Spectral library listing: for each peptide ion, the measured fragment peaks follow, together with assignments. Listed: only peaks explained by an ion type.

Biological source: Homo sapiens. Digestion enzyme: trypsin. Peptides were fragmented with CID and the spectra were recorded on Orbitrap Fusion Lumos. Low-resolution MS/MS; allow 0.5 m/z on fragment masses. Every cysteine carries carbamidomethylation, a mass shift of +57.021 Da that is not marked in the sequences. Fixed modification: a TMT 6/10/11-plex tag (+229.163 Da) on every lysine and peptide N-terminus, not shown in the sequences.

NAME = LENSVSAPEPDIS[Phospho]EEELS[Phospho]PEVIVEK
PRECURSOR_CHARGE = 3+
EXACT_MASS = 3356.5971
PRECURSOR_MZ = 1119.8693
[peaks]
(505.32,20) <y(2)>;
(604.33,30) <y(3)>;
(717.34,59) <y(4)>;
(718.24,18) <y(4) iso1>;
(772.22,51) <b(5)>;
(773.25,28) <b(5) iso1>;
(859.27,29) <b(6)>;
(930.38,92) <b(7)>;
(931.35,32) <b(7) iso1>;
(1042.59,49) <y(7)>;
(1043.86,29) <y(15)-H2O++>;
(1053.09,24) <y(15)++>;
(1075.37,25) <b(17)++>;
(1101.74,96) <y(16)++>;
(1156.56,77) <b(9)>;
(1157.57,53) <b(9) iso1>;
(1165.98,42) <y(17)++>;
(1209.58,57) <y(8)>;
(1210.58,29) <y(8) iso1>;
(1214.86,100) <y(18)++>;
(1250.54,31) <y(19)++>;
(1293.98,46) <y(20)++>;
(1321.51,14) <b(21)++>;
(1481.70,17) <b(12)>
Assignment confidence: very strong, 99%

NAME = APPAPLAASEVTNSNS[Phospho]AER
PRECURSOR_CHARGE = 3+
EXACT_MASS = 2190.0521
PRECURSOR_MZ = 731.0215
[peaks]
(301.22,16) <b(1)>;
(388.79,20) <b(6)++>;
(494.30,34) <b(9)-H2O++>;
(542.10,16) <y(4)>;
(558.77,93) <b(10)-H2O++>;
(566.23,37) <b(4)>;
(567.75,31) <b(10)++>;
(617.41,95) <b(11)++>;
(656.09,27) <y(5)>;
(658.86,20) <b(12)-H2O++>;
(667.89,100) <b(12)++>;
(715.88,18) <y(14)-H3PO4++ or b(13)-H2O++>;
(743.18,26) <y(6)>;
(768.33,42) <b(14)++>;
(840.17,14) <y(7)-NH3>;
(847.45,14) <b(7)>;
(857.17,45) <y(7)>;
(918.33,14) <b(8)>;
(941.30,23) <y(8)-NH3>;
(958.27,48) <y(8)>;
(1057.42,15) <y(9)>
Assignment confidence: strong, 95%

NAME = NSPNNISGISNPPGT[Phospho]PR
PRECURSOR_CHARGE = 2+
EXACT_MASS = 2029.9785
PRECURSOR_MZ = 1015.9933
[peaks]
(431.21,8) <b(2)>;
(606.25,19) <y(6)-H3PO4>;
(624.26,5) <b(4)-H2O>;
(704.25,20) <y(6)>;
(756.34,8) <b(5)>;
(869.37,14) <b(6)>;
(905.30,4) <y(8)>;
(1006.82,10) <precursor-H2O++>;
(1064.41,12) <y(11)-H3PO4>;
(1126.51,12) <b(9)>;
(1162.61,6) <y(11)>;
(1213.58,9) <b(10)>;
(1309.58,7) <b(11)-H2O>;
(1310.51,7) <b(11)-NH3>;
(1327.77,49) <b(11)>;
(1424.80,4) <b(12)>;
(1502.83,13) <y(15)-H3PO4>;
(1589.84,4) <y(16)-H3PO4>;
(1600.69,4) <y(15)>;
(1661.93,100) <b(15)-H3PO4>;
(1759.85,4) <b(15)>
Assignment confidence: very strong, 99%

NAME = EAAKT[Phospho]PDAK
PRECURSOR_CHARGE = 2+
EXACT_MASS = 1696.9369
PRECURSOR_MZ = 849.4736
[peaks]
(376.32,10) <y(1)>;
(429.42,8) <y(2)-H2O>;
(447.35,75) <y(2)>;
(577.38,14) <b(7)-H3PO4++>;
(621.30,19) <y(8)-H3PO4++>;
(659.29,84) <y(4)>;
(660.29,8) <y(4) iso1>;
(742.27,12) <y(5)-H3PO4>;
(858.43,11) <b(4)>;
(941.48,100) <b(5)-H3PO4>;
(942.51,11) <b(5)-H3PO4 iso1>;
(1153.68,42) <b(7)-H3PO4>;
(1241.52,7) <y(8)-H3PO4>;
(1251.64,40) <b(7)>
Assignment confidence: very strong, 99%